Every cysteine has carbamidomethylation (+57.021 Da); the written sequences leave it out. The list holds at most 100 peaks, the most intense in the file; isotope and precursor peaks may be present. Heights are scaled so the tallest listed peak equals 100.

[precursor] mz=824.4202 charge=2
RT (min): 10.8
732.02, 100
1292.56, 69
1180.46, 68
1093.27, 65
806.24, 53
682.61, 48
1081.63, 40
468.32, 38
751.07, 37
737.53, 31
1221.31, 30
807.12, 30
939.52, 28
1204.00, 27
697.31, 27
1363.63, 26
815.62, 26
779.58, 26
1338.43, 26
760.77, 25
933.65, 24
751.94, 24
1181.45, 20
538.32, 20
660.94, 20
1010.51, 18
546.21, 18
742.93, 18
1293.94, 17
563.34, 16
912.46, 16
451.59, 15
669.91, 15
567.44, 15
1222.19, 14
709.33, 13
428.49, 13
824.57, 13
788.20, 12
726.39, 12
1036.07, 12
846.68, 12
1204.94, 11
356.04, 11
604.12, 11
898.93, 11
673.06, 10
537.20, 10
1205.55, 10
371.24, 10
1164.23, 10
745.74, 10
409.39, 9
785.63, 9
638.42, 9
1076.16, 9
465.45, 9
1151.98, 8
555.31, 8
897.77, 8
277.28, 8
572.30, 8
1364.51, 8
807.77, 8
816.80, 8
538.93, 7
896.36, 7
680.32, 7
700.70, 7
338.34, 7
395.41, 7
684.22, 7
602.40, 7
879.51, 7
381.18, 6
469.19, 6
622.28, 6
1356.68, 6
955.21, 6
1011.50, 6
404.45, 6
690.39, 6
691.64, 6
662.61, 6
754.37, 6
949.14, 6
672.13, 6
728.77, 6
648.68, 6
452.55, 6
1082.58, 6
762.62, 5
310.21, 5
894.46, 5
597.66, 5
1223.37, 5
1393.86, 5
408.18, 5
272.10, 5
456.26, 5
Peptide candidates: {"GKVAAQCSHAAVSAYK": "near certain"}
Modified residues: only the fixed ones | Bonds covered: 12 of 15 | Observed mass: 1646.826 Da | Stretches of unproven order: G1-K2, S8-H9, Y15-K16
Fragment annotation: 310.21 y2, 338.34 b4-H2O, 356.04 b4, 381.18 y3, 468.32 y4, 469.19 y4 iso1, 537.20 b6-H2O, 538.32 b6-NH3, 555.31 b6, 567.44 y5, 638.42 y6, 682.61 y13^2, 697.31 b7-H2O, 709.33 y7, 732.02 y14^2, 815.62 p-H2O^2, 933.65 y9, 939.52 b9, 1010.51 b10, 1011.50 b10 iso1, 1081.63 b11, 1082.58 b11 iso1, 1093.27 y10, 1180.46 b12, 1181.45 b12 iso1, 1221.31 y11, 1222.19 y11 iso1, 1292.56 y12, 1363.63 y13, 1364.51 y13 iso1

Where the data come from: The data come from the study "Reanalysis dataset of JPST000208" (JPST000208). Derived from Homo sapiens. The sample: material: cultured cells; health: colorectal cancer; mixed cell lines: SW480 (non-metastatic) and SW620 (metastatic). The digest was prepared with trypsin. The peptides were measured on LTQ Orbitrap Velos. Low-resolution MS/MS; allow 0.5 m/z on fragment masses.